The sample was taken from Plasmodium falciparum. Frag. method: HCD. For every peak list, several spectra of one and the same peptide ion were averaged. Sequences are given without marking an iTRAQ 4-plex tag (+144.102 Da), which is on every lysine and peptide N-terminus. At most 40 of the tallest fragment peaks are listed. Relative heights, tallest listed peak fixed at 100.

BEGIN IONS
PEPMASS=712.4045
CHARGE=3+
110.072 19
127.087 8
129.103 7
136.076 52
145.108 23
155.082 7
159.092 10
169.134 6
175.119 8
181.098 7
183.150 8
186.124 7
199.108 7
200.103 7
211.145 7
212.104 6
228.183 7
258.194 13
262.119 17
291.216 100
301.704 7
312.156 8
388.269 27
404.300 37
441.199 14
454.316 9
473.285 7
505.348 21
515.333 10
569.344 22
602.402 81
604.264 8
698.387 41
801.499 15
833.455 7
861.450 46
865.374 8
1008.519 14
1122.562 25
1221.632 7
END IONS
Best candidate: IPVDEYFNVIAQPTIK, 0.99
Explained intensity: 79%
Fragment ions:
ion	m/z
y1	291.22
y2	404.30
y3	505.35
y4	602.40
y4 2+	301.70
y6	801.50
b1	258.19
b3	454.32
b4	569.34
b5	698.39
b6	861.45
b7	1008.52
b8	1122.56
b9	1221.63
a6	833.46
PT-H2O internal	181.10
PT internal	199.11
AQ internal	200.10
FN internal	262.12
PVD internal	312.16
PVDE internal	441.20
PVDEY internal	604.26
immonium Y	136.08
cleaved tag	145.11